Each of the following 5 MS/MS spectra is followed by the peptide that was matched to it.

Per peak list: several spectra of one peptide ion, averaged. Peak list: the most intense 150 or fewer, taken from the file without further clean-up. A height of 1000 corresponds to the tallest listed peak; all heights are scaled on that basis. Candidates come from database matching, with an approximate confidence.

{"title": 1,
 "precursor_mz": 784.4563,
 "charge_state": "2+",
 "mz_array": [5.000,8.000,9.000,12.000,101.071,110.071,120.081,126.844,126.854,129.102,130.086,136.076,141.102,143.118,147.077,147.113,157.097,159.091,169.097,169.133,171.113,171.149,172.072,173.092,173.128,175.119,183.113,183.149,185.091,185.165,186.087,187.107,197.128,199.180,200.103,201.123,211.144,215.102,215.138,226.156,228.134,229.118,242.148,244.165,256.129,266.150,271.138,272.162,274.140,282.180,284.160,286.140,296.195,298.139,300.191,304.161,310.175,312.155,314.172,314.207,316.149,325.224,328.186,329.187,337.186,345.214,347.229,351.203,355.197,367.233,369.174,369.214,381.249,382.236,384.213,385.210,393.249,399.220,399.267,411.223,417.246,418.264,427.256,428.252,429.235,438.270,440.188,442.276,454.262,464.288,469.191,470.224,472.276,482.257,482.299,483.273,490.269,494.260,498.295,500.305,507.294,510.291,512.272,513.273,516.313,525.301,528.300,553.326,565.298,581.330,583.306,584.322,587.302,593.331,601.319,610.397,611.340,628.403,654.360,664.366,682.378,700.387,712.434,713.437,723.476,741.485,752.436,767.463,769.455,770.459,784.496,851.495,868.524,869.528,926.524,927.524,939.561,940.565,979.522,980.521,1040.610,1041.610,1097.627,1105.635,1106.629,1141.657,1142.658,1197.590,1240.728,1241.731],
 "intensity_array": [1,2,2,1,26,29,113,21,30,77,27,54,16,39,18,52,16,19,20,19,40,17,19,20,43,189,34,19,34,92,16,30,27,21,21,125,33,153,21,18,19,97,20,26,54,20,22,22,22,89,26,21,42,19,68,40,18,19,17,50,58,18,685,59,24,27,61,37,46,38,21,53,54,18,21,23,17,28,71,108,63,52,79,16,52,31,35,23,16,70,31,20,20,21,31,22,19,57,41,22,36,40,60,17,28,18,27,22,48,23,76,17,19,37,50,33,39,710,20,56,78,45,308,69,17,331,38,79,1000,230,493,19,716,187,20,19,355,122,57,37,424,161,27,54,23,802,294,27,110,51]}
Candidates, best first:
* VDLVTTAVGPVVLER 99%
Intensity explained: 61%; Species: Escherichia coli
Fragment annotation:
internal VG-CO 129.102
internal AV-CO 143.118
internal VG 157.097
internal PV-CO 169.133
internal AV 171.113
internal TA 173.092
internal VT-CO 173.128
y(1) 175.119
internal VT-H2O 183.113
a(2) 187.107
internal PV 197.128
internal VT 201.123
b(2) 215.102
internal AVG 228.134
internal DL 229.118
internal TTA-H2O 256.129
internal TAV 272.162
internal TTA 274.140
internal PVV 296.195
a(3) 300.191
y(2) 304.161
b(3)-H2O 310.175
internal LVT 314.207
b(3) 328.186
internal TAVG 329.187
y(3) 417.246
b(4) 427.256
b(4) 13C 428.252
internal DLVT 429.235
a(5) 500.305
b(5)-H2O 510.291
y(4) 516.313
b(5) 528.300
b(6)-H2O 611.340
b(7)-H2O 682.378
b(7) 700.387
y(6) 712.434
y(6) 13C 713.437
y(7)-NH3 752.436
y(7) 769.455
y(7) 13C 770.459
y(8)-NH3 851.495
y(8) 868.524
y(8) 13C 869.528
y(9) 939.561
y(9) 13C 940.565
y(10) 1040.610
y(10) 13C 1041.610
y(11) 1141.657
y(11) 13C 1142.658
y(12) 1240.728
y(12) 13C 1241.731

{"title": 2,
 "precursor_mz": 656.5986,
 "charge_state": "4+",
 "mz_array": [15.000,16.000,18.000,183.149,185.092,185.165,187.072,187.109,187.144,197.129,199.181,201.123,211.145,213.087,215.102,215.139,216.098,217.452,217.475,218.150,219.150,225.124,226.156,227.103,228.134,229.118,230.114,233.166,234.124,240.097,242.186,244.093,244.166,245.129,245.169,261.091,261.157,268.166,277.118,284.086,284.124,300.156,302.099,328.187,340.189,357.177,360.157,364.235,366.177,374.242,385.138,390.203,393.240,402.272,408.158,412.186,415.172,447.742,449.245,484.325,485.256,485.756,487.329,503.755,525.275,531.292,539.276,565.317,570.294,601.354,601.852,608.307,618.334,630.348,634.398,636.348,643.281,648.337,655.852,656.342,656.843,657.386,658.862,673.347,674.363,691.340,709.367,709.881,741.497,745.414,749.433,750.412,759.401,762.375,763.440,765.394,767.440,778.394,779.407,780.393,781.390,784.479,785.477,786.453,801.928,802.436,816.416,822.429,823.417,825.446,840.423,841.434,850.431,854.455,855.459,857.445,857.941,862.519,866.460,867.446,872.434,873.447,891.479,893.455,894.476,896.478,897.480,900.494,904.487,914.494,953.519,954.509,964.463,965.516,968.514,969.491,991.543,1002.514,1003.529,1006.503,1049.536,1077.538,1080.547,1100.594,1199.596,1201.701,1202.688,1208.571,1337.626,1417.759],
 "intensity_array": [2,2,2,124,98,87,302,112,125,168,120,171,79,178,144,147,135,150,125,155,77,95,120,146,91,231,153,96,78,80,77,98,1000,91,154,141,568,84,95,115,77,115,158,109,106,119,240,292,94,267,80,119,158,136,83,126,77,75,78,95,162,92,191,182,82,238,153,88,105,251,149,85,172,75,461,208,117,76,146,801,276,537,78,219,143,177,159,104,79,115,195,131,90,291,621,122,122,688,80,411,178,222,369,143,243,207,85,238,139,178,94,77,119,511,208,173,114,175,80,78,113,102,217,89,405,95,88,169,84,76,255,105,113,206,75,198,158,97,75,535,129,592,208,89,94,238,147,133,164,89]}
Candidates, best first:
* VHEELTALQGQTDPLEIIADRFK 90%
Intensity explained: 15%; Species: Escherichia coli
Fragment annotation:
b(3) 366.177
y(4) 565.317
y(10)²⁺ 601.354
y(10)²⁺ 13C 601.852
b(5) 608.307
y(5)-H2O 618.334
y(5) 636.348
y(11)²⁺ 658.862
b(6)-H2O 691.340
y(6) 749.433
b(7)-H2O 762.375
b(7) 780.393
b(7) 13C 781.390
y(14)²⁺ 801.928
y(14)²⁺ 13C 802.436
y(15)-NH3²⁺ 857.445
y(15)-NH3²⁺ 13C 857.941
y(7) 862.519
b(16)-H2O²⁺ 872.434
y(10) 1201.701
y(10) 13C 1202.688
y(12) 1417.759

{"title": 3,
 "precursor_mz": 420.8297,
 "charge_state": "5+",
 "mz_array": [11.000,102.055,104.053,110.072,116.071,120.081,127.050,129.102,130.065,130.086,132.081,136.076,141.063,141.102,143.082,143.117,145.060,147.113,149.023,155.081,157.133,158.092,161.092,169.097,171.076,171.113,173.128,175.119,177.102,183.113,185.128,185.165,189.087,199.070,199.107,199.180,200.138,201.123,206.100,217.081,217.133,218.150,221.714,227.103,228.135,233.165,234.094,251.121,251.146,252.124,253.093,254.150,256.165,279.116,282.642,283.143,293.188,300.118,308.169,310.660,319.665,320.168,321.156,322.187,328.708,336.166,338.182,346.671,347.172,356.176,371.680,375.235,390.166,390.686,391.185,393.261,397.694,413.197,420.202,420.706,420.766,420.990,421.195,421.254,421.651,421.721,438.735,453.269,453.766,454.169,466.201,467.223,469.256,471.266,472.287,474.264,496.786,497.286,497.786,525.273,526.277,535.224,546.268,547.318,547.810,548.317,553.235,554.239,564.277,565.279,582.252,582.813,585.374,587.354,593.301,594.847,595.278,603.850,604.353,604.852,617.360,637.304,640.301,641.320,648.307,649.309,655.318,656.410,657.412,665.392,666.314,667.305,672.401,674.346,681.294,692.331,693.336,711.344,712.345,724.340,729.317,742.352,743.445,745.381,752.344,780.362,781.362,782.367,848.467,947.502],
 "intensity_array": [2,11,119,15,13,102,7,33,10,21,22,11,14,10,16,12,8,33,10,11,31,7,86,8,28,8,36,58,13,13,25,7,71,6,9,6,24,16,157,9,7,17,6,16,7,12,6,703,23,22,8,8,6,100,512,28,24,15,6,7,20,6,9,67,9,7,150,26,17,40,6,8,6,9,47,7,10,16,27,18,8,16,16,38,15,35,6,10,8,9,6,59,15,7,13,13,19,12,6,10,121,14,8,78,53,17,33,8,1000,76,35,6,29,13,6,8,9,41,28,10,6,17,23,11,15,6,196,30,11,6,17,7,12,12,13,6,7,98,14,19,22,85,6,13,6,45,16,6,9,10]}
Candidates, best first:
* VDHGGSIN[Deamidated]ILTSHRPSPLAK 90%
Intensity explained: 7%; Species: Escherichia coli
Fragment annotation:
imm. H 110.072
y(1)-H2O 129.102
y(1)-NH3 130.086
y(1) 147.113
y(2)-H2O 200.138
y(2)-NH3 201.123
y(2) 218.150
y(8)²⁺ 453.269
y(8)²⁺ 13C 453.766
b(5) 466.201
y(9)²⁺ 496.786
y(9)²⁺ 13C 497.286
y(9)²⁺ 13C2 497.786
b(6)-H2O 535.224
b(11)-NH3²⁺ 546.268
b(6) 553.235
b(6) 13C 554.239
y(11)-H2O²⁺ 594.847
y(11)²⁺ 603.850
y(11)²⁺ 13C 604.353
y(11)²⁺ 13C2 604.852
b(7)-H2O 648.307
b(7)-H2O 13C 649.309
b(7) 666.314

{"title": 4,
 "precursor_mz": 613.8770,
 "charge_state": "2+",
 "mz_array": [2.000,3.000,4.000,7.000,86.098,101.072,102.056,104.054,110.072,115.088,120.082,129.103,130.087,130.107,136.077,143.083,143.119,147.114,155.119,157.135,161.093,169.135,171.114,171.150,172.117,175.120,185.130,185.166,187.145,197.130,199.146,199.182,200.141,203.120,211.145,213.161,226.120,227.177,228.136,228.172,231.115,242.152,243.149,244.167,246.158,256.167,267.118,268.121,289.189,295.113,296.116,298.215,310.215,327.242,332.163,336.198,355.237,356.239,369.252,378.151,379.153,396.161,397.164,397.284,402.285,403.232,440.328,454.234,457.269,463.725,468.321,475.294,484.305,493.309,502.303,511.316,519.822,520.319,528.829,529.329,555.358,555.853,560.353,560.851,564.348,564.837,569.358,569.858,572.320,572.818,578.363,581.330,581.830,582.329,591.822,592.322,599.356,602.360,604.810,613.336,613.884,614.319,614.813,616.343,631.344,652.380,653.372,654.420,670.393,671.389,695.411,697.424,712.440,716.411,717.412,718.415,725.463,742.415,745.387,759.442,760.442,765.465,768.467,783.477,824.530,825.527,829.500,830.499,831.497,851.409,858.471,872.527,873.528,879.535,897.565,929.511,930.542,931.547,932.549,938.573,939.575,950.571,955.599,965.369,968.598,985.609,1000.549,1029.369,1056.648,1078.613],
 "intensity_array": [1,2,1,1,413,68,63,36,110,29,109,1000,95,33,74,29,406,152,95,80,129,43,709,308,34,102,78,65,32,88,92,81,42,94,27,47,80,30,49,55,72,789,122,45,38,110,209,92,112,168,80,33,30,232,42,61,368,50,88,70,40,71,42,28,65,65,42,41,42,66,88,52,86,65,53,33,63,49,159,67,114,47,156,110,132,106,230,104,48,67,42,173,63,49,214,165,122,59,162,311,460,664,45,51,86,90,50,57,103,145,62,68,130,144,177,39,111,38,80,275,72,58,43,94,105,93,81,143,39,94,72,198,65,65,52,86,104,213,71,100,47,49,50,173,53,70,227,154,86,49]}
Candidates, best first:
* VAALIKEVNKAA 99%
Intensity explained: 40%; Species: Escherichia coli
Fragment annotation:
imm. L/I 86.098
imm. E 102.056
y(2)-H2O 143.083
a(2) 143.119
y(2) 161.093
b(2) 171.114
b(2) 13C 172.117
b(3) 242.152
internal AAL 256.167
y(3) 289.189
internal ALI 298.215
a(4) 327.242
b(4) 355.237
b(4) 13C 356.239
internal AALI 369.252
y(4) 403.232
a(5) 440.328
b(5) 468.321
y(9)-H2O²⁺ 484.305
y(9)²⁺ 493.309
y(5) 502.303
y(10)-H2O²⁺ 519.822
y(10)-H2O²⁺ 13C 520.319
y(10)²⁺ 528.829
y(10)²⁺ 13C 529.329
b(11)-H2O²⁺ 560.353
b(11)-H2O²⁺ 13C 560.851
y(11)²⁺ 564.348
b(11)²⁺ 569.358
b(11)²⁺ 13C 569.858
parent²⁺ 613.884
y(6) 631.344
b(7) 725.463
y(7)-NH3 742.415
y(7) 759.442
y(7) 13C 760.442
b(8) 824.530
b(8) 13C 825.527
y(8) 872.527
y(8) 13C 873.528
b(9) 938.573
b(9) 13C 939.575
y(9) 985.609
y(10) 1056.648

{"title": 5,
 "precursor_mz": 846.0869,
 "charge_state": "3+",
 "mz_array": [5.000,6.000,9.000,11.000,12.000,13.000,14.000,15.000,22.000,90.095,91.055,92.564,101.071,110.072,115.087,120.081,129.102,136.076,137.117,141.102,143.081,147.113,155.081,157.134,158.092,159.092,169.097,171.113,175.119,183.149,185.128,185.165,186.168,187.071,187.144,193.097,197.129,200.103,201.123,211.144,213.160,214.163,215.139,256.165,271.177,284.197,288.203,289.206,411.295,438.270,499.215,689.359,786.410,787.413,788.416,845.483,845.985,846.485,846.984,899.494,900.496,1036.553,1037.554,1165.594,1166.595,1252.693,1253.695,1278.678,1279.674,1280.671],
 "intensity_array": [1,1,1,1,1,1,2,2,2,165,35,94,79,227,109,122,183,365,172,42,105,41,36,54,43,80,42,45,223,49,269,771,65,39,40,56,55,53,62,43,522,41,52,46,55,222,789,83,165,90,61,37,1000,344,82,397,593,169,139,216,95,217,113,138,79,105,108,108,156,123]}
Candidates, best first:
* VIAAGNGCTDDLQLEHLPANTDIR 90%
Intensity explained: 66%; Species: Escherichia coli
Fragment annotation:
imm. Q 101.071
imm. H 110.072
internal AA-CO 115.087
internal PA-CO 141.102
internal AA 143.081
internal IA-CO 157.134
y(1)-NH3 158.092
internal PA 169.097
y(1) 175.119
internal LP-CO 183.149
internal IA 185.128
a(2) 185.165
a(2) 13C 186.168
internal AAG 200.103
internal LP 211.144
b(2) 213.160
b(2) 13C 214.163
internal IAA 256.165
y(2)-NH3 271.177
b(3) 284.197
y(2) 288.203
y(2) 13C 289.206
internal PANTD 499.215
y(6) 689.359
y(7) 786.410
y(7) 13C 787.413
y(7) 13C2 788.416
y(8) 899.494
y(8) 13C 900.496
y(9) 1036.553
y(9) 13C 1037.554
y(10) 1165.594
y(10) 13C 1166.595
y(11) 1278.678
y(11) 13C 1279.674
y(11) 13C2 1280.671

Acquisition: Biological source: Escherichia coli. The fragmentation method was HCD.